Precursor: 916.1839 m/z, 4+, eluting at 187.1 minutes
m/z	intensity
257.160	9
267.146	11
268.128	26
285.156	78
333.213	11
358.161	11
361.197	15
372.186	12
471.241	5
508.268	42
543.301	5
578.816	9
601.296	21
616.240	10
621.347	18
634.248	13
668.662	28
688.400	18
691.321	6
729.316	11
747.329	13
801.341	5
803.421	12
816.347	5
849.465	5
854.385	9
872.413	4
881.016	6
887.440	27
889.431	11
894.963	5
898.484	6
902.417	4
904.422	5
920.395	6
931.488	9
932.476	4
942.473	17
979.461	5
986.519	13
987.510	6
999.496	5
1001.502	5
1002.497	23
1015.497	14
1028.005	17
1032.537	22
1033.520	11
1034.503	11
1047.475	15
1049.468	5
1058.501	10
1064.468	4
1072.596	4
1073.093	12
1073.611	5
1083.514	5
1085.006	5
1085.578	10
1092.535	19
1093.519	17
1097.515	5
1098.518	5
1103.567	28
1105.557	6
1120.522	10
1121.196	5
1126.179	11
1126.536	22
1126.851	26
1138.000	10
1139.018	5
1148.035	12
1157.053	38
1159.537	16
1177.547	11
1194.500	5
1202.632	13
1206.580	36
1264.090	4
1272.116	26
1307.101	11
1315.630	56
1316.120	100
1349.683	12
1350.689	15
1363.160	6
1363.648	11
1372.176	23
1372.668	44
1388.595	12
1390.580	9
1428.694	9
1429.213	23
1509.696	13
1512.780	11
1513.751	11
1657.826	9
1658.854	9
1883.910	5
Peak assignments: 333.213 (y3), 688.400 (y6), 803.421 (y7), 931.488 (y8), 1032.537 (y9), 1103.567 (y10), 1202.632 (y11), 1349.683 (y12), 1512.780 (y13), 1883.910 (y16), 942.473 (y16^2), 999.496 (y17^2), 1028.005 (y18^2), 1092.535 (y19^2), 1157.053 (y20^2), 1206.580 (y21^2), 1272.116 (y22^2), 1315.630 (y23^2), 1372.176 (y24^2), 1428.694 (y25^2), 1126.179 (y30^3), 285.156 (b3), 372.186 (b4), 1015.497 (y9-17), 1085.578 (y10-18), 1083.514 (y19-18^2), 1148.035 (y20-18^2), 1307.101 (y23-17^2), 1363.160 (y24-18^2), 1363.648 (y24-17^2), 267.146 (b3-18), 268.128 (b3-17), 257.160 (a3), 358.161 (int VEE), 1350.689 (y12+i), 1372.668 (y24^2+i)
Possible identities:
1) NAVSGSEC[Carbamidomethyl]LLSMVEEGNPHHYFVATQDQNLSVK at M+1 (0.90)
Theoretical neutral mass: 3659.6984 Da
Bonds covered: 21 of 32
Protein's organism: Homo sapiens
Order not fixed by the main ion series: N1-V3, G5-C8, P18-H20, Q28-L30, S31-K33

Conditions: In terms of species, the sample is from Homo sapiens. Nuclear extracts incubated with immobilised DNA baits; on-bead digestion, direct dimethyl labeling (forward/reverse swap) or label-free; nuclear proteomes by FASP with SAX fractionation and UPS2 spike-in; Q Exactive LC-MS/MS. Sample details: material: peripheral blood mononuclear cell nuclear extract; treatment: none (nuclear proteome); extract: nuclear extract, FASP digest; method: label-free, SAX fractionation; fraction: SAX pH 3. The protein sample was treated with trypsin for digestion. Fragmentation technique: HCD.